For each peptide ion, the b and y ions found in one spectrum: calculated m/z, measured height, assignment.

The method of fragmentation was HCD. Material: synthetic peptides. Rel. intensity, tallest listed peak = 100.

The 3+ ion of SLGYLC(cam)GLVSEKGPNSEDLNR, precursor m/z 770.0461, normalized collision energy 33
• 175.119 — 11.2 = y1
• 201.123 — 44.0 = b2
• 258.145 — 51.2 = b3
• 289.162 — 7.7 = y2
• 402.246 — 28.1 = y3
• 421.208 — 14.9 = b4
• 517.273 — 11.1 = y4
• 534.292 — 6.7 = b5
• 565.283 — 20.4 = y10 2+
• 629.805 — 6.1 = y11 2+
• 646.315 — 6.8 = y5
• 673.321 — 26.3 = y12 2+
• 722.855 — 29.2 = y13 2+
• 733.348 — 12.1 = y6
• 779.397 — 8.8 = y14 2+
• 807.908 — 47.2 = y15 2+
• 847.390 — 6.5 = y7
• 887.923 — 81.2 = y16 2+
• 944.443 — 71.1 = y8
• 944.465 — 71.1 = y17 2+
• 1001.465 — 100.0 = y9
• 1025.997 — 6.5 = y18 2+
• 1054.507 — 37.9 = y19 2+
• 1129.560 — 27.5 = y10
• 1258.602 — 9.3 = y11
• 1345.634 — 33.2 = y12
• 1444.703 — 9.9 = y13

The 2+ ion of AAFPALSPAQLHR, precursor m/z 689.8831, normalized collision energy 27
• 143.081 — 2.1 = b2
• 175.119 — 6.2 = y1
• 290.150 — 6.7 = b3
• 312.178 — 3.3 = y2
• 361.209 — 1.7 = y6 2+
• 387.203 — 3.0 = b4
• 404.725 — 1.0 = y7 2+
• 425.262 — 2.6 = y3
• 458.240 — 5.2 = b5
• 461.267 — 3.1 = y8 2+
• 496.785 — 2.2 = y9 2+
• 545.312 — 100.0 = y10 2+
• 553.320 — 1.7 = y4
• 571.324 — 5.8 = b6
• 618.846 — 27.7 = y11 2+
• 624.358 — 1.3 = y5
• 654.365 — 1.4 = y12 2+
• 658.356 — 3.5 = b7
• 721.410 — 36.9 = y6
• 808.442 — 34.1 = y7
• 921.526 — 13.7 = y8
• 992.564 — 9.9 = y9
• 1089.616 — 29.5 = y10
• 1204.647 — 0.7 = b12

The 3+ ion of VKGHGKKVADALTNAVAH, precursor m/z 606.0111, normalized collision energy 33
• 156.077 — 100.0 = y1
• 227.114 — 51.2 = y2
• 228.171 — 9.5 = b2
• 285.192 — 2.5 = b3
• 304.187 — 0.6 = b6 2+
• 306.659 — 1.5 = y6 2+
• 326.182 — 9.2 = y3
• 363.201 — 0.7 = y7 2+
• 368.235 — 6.7 = b7 2+
• 397.219 — 8.8 = y4
• 417.769 — 6.9 = b8 2+
• 422.251 — 7.3 = b4
• 453.288 — 9.7 = b9 2+
• 479.272 — 2.3 = b5
• 510.801 — 9.9 = b10 2+
• 511.262 — 11.1 = y5
• 546.320 — 13.3 = b11 2+
• 602.862 — 13.5 = b12 2+
• 607.367 — 8.5 = b6
• 612.310 — 28.2 = y6
• 653.385 — 6.9 = b13 2+
• 697.891 — 3.6 = y14 2+
• 710.407 — 9.2 = b14 2+
• 725.394 — 8.2 = y7
• 735.462 — 4.1 = b7
• 745.926 — 19.6 = b15 2+
• 766.421 — 4.7 = y15 2+
• 794.931 — 12.8 = y16 2+
• 796.431 — 8.3 = y8
• 830.978 — 4.8 = b17 2+
• 834.531 — 1.9 = b8
• 858.979 — 1.1 = y17 2+
• 905.568 — 1.1 = b9
• 911.458 — 6.5 = y9
• 982.495 — 6.2 = y10
• 1020.595 — 1.7 = b10
• 1081.564 — 2.7 = y11
• 1091.632 — 2.1 = b11
• 1204.716 — 1.8 = b12
• 1209.659 — 0.9 = y12

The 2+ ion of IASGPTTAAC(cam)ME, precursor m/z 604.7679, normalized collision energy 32
• 148.060 — 87.4 = y1
• 185.128 — 2.2 = b2
• 279.101 — 100.0 = y2
• 329.182 — 3.5 = b4
• 439.132 — 27.5 = y3
• 510.169 — 5.6 = y4
• 527.282 — 3.1 = b6
• 581.206 — 2.4 = y5
• 628.330 — 6.1 = b7
• 699.367 — 10.9 = b8
• 770.404 — 24.3 = b9
• 880.354 — 2.8 = y8
• 930.435 — 43.1 = b10
• 1061.475 — 4.3 = b11

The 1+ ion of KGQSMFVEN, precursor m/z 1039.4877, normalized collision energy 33
• 186.124 — 13.1 = b2
• 262.103 — 10.7 = y2
• 314.182 — 51.2 = b3
• 361.172 — 7.0 = y3
• 401.214 — 31.0 = b4
• 508.240 — 6.2 = y4
• 532.255 — 80.0 = b5
• 679.323 — 99.8 = b6
• 778.392 — 100.0 = b7
• 907.434 — 56.5 = b8

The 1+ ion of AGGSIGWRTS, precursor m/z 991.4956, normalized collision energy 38
• 129.066 — 15.5 = b2
• 186.087 — 28.1 = b3
• 207.098 — 12.0 = y2
• 273.119 — 100.0 = b4
• 363.199 — 16.7 = y3
• 386.203 — 12.2 = b5
• 443.225 — 12.3 = b6
• 549.278 — 8.8 = y4
• 606.299 — 15.7 = y5
• 629.304 — 13.7 = b7
• 719.383 — 10.5 = y6
• 785.405 — 40.5 = b8
• 863.437 — 4.3 = y8
• 886.453 — 15.4 = b9

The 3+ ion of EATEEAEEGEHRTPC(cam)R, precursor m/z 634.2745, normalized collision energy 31
• 201.087 — 17.2 = b2
• 413.709 — 9.3 = y6 2+
• 506.741 — 20.0 = y8 2+
• 571.262 — 24.4 = y9 2+
• 635.783 — 43.6 = y10 2+
• 671.302 — 99.0 = y11 2+
• 735.823 — 100.0 = y12 2+
• 800.344 — 58.7 = y13 2+
• 850.868 — 61.4 = y14 2+
• 886.387 — 5.8 = y15 2+

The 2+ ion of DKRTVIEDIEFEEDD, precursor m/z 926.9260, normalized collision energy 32
• 134.045 — 30.0 = y1
• 249.072 — 40.4 = y2
• 378.114 — 13.8 = y3
• 479.254 — 26.5 = b8 2+
• 535.796 — 16.3 = b9 2+
• 600.317 — 42.7 = b10 2+
• 654.225 — 14.7 = y5
• 673.851 — 14.3 = b11 2+
• 842.473 — 48.6 = b7
• 957.500 — 92.3 = b8
• 1070.584 — 37.0 = b9
• 1199.627 — 100.0 = b10
• 1346.695 — 23.9 = b11
• 1475.738 — 17.0 = b12

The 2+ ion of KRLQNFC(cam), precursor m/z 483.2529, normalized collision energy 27
• 179.048 — 100.0 = y1
• 285.203 — 4.6 = b2
• 320.698 — 2.8 = b5 2+
• 326.117 — 29.2 = y2
• 394.232 — 22.2 = b6 2+
• 398.287 — 3.2 = b3
• 440.160 — 5.2 = y3
• 526.346 — 16.4 = b4
• 640.389 — 23.7 = b5
• 787.457 — 39.7 = b6
• 837.404 — 4.9 = y6

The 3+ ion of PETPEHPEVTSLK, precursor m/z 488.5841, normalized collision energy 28
• 147.113 — 31.7 = y1
• 227.103 — 54.2 = b2
• 260.197 — 4.7 = y2
• 328.150 — 23.5 = b3
• 346.156 — 28.1 = b6 2+
• 347.229 — 2.8 = y3
• 387.224 — 100.0 = y7 2+
• 394.682 — 3.2 = b7 2+
• 448.277 — 4.5 = y4
• 455.753 — 18.3 = y8 2+
• 459.204 — 5.3 = b8 2+
• 508.738 — 5.1 = b9 2+
• 520.275 — 5.4 = y9 2+
• 547.345 — 11.6 = y5
• 554.246 — 18.0 = b5
• 559.262 — 5.1 = b10 2+
• 568.801 — 64.8 = y10 2+
• 602.778 — 8.9 = b11 2+
• 619.325 — 97.7 = y11 2+
• 659.320 — 1.6 = b12 2+
• 676.388 — 10.4 = y6
• 683.846 — 37.4 = y12 2+
• 691.305 — 18.9 = b6
• 773.440 — 47.3 = y7
• 910.499 — 4.2 = y8
• 1039.542 — 1.2 = y9
• 1136.595 — 2.8 = y10
• 1204.548 — 2.3 = b11

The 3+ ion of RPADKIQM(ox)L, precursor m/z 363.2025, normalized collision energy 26
• 132.102 — 100.0 = y1
• 220.616 — 20.5 = b4 2+
• 254.161 — 64.8 = b2
• 279.137 — 24.6 = y2
• 325.198 — 38.4 = b3
• 341.206 — 54.8 = b6 2+
• 405.235 — 56.5 = b7 2+
• 440.225 — 92.8 = b4
• 478.753 — 33.8 = b8 2+
• 568.320 — 41.1 = b5

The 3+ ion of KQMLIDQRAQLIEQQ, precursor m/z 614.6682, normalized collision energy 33
• 147.076 — 100.0 = y1
• 257.161 — 6.5 = b2
• 275.135 — 8.0 = y2
• 388.201 — 5.7 = b3
• 501.285 — 10.4 = b4
• 507.282 — 2.9 = b8 2+
• 542.800 — 7.2 = b9 2+
• 557.304 — 2.3 = y9 2+
• 606.830 — 72.5 = b10 2+
• 663.372 — 89.2 = b11 2+
• 671.360 — 5.3 = y11 2+
• 719.914 — 42.3 = b12 2+
• 727.902 — 5.3 = y12 2+
• 729.396 — 12.4 = b6
• 784.435 — 51.2 = b13 2+
• 848.464 — 25.2 = b14 2+
• 857.451 — 2.5 = y14 2+
• 857.455 — 2.5 = b7
• 1084.593 — 2.4 = b9
• 1212.652 — 2.0 = b10

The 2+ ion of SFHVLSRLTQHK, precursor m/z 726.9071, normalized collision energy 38
• 147.113 — 18.4 = y1
• 284.172 — 30.7 = y2
• 372.167 — 100.0 = b3
• 471.235 — 22.6 = b4
• 513.278 — 5.3 = y4
• 521.296 — 3.4 = b9 2+
• 584.319 — 7.9 = b5
• 585.325 — 8.3 = b10 2+
• 609.857 — 25.7 = y10 2+
• 782.463 — 6.5 = y6
• 827.452 — 11.0 = b7
• 869.495 — 27.3 = y7
• 940.536 — 4.9 = b8
• 982.579 — 63.7 = y8
• 1041.584 — 7.0 = b9
• 1081.648 — 57.7 = y9
• 1169.643 — 24.1 = b10
• 1218.707 — 10.9 = y10
• 1306.702 — 4.0 = b11

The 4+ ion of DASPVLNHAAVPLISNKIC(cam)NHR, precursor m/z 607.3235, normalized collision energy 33
• 175.119 — 34.6 = y1
• 187.071 — 52.0 = b2
• 274.103 — 17.8 = b3
• 414.219 — 3.2 = y6 2+
• 426.221 — 2.2 = y3
• 451.247 — 27.9 = y11 3+
• 471.240 — 3.3 = y7 2+
• 484.270 — 2.3 = y12 3+
• 514.756 — 20.8 = y8 2+
• 571.298 — 30.4 = y9 2+
• 577.314 — 7.5 = y15 3+
• 586.251 — 17.1 = y4
• 615.328 — 8.0 = y16 3+
• 627.840 — 17.5 = y10 2+
• 653.023 — 14.4 = y17 3+
• 676.367 — 100.0 = y11 2+
• 686.046 — 11.3 = y18 3+
• 718.397 — 53.9 = y19 3+
• 725.901 — 8.7 = y12 2+
• 747.408 — 27.0 = y20 3+
• 761.420 — 18.8 = y13 2+
• 796.938 — 24.0 = y14 2+
• 827.430 — 5.9 = y6
• 865.468 — 6.1 = y15 2+
• 905.448 — 3.3 = b9
• 922.489 — 6.4 = y16 2+
• 941.473 — 6.6 = y7
• 976.485 — 3.1 = b10
• 979.031 — 4.9 = y17 2+
• 1028.505 — 15.5 = y8
• 1351.726 — 3.3 = y11